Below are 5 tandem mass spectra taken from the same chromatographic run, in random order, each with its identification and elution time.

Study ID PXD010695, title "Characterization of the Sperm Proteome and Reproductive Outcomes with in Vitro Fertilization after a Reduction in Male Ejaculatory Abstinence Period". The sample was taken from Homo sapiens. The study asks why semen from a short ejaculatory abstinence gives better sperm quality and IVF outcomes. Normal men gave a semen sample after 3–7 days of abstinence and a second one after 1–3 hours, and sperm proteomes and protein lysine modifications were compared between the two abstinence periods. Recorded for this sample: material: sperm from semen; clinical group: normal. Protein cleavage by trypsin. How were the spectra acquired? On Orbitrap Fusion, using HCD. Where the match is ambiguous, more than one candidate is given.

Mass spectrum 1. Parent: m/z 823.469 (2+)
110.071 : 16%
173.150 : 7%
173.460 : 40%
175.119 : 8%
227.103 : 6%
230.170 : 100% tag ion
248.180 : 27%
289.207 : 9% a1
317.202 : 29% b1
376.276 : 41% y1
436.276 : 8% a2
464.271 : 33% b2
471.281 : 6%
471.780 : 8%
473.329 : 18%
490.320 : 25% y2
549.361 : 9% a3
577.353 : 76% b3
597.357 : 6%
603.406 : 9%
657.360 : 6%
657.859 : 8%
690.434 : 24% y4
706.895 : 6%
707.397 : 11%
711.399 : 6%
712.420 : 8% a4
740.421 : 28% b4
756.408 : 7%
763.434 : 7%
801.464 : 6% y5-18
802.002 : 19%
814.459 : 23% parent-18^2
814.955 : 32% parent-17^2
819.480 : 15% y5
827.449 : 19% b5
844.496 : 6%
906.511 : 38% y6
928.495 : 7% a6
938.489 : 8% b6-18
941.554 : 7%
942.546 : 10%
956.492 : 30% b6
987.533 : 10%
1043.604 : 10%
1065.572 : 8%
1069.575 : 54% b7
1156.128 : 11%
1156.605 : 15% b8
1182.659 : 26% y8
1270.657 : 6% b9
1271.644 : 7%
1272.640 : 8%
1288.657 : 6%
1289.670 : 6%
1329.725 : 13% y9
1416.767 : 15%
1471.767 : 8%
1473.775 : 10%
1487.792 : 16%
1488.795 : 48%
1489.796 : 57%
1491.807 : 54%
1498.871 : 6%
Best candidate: [TMT6plex]-SFLYSELSNK[TMT6plex]
ID confidence: 0.99
Elution time: 28.8 minutes

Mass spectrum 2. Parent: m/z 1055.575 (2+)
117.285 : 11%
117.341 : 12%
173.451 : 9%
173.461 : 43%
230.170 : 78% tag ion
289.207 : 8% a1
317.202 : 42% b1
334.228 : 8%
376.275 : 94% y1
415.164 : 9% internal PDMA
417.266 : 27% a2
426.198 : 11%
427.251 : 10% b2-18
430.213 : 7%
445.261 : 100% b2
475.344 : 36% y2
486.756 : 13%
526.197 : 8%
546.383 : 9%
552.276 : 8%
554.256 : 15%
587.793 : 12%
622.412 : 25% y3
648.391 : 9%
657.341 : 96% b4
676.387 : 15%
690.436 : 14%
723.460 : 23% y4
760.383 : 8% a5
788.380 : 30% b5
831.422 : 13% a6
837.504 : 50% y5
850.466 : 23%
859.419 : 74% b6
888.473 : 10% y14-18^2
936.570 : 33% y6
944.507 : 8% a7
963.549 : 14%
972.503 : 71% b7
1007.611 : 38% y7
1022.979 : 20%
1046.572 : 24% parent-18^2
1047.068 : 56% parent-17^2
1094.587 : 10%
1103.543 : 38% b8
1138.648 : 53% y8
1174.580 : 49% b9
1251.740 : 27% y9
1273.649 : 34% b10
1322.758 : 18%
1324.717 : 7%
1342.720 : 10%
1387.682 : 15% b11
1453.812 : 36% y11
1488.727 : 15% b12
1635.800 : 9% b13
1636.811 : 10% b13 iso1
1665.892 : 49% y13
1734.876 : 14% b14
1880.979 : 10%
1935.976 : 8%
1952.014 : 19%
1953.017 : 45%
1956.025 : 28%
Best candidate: [TMT6plex]-SQPDMAIMAVNTFVK[TMT6plex]
ID confidence: 0.99
Elution time: 33.2 minutes

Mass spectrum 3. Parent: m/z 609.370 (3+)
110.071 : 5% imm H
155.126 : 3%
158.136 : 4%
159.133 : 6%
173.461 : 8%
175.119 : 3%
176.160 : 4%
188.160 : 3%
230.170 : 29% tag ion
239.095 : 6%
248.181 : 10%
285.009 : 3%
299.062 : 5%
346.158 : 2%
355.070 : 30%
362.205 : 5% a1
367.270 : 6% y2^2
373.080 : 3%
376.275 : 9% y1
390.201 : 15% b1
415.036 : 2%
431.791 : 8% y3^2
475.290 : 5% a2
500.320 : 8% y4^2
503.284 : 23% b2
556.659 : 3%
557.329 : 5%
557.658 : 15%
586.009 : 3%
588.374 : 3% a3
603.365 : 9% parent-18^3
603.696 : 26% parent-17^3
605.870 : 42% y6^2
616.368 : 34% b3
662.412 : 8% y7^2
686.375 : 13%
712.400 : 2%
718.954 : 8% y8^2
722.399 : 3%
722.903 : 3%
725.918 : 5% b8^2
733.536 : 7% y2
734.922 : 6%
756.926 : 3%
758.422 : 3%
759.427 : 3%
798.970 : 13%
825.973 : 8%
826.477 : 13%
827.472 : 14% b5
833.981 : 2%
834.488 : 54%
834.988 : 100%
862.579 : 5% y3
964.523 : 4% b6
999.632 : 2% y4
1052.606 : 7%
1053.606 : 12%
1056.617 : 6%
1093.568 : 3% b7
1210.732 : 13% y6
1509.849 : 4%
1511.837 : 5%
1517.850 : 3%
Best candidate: [TMT6plex]-C[Carbamidomethyl]IIPNHEK[TMT6plex]K[TMT6plex]
ID confidence: 0.99
Elution time: 15.3 minutes

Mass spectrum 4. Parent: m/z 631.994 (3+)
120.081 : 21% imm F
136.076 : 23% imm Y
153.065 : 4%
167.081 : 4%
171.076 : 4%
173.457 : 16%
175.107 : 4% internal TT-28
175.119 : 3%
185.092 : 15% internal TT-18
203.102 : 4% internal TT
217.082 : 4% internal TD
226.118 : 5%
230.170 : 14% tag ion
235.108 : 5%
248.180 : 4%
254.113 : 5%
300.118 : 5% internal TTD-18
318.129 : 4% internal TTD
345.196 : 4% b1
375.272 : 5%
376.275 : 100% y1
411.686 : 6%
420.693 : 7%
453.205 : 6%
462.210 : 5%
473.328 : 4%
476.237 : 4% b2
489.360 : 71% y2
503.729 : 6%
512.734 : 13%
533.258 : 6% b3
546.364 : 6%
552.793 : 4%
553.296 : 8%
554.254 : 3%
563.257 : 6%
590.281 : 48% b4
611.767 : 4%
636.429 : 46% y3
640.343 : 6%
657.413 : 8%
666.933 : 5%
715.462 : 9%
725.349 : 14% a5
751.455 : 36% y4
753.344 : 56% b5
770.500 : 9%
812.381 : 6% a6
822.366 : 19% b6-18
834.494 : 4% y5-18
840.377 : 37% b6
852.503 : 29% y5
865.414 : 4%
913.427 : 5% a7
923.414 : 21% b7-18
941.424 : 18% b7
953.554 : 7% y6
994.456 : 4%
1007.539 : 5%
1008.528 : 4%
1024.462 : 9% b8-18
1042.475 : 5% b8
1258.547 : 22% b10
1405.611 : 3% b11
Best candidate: [TMT6plex]-DMGGYSTTTDFIK[TMT6plex]
ID confidence: 0.99
Elution time: 26.1 minutes

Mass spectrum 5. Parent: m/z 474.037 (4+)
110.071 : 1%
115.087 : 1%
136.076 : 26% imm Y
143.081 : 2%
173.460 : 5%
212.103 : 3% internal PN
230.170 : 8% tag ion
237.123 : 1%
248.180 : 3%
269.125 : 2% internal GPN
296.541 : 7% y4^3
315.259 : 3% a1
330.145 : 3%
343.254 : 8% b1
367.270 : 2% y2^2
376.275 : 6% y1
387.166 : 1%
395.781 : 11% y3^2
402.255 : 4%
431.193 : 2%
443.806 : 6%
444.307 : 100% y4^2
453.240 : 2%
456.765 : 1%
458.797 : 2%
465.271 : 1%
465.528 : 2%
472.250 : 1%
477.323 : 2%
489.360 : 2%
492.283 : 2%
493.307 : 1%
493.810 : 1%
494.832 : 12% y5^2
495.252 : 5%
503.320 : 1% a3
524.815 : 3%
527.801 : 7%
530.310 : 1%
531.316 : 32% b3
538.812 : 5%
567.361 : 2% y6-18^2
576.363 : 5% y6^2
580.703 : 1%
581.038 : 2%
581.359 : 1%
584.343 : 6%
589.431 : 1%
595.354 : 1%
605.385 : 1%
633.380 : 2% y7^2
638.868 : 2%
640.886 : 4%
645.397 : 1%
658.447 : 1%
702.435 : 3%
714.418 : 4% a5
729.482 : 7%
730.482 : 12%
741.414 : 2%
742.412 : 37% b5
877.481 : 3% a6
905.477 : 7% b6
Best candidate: [TMT6plex]-IMGPNYTPGK[TMT6plex]K[TMT6plex]
ID confidence: 0.99
Elution time: 20.3 minutes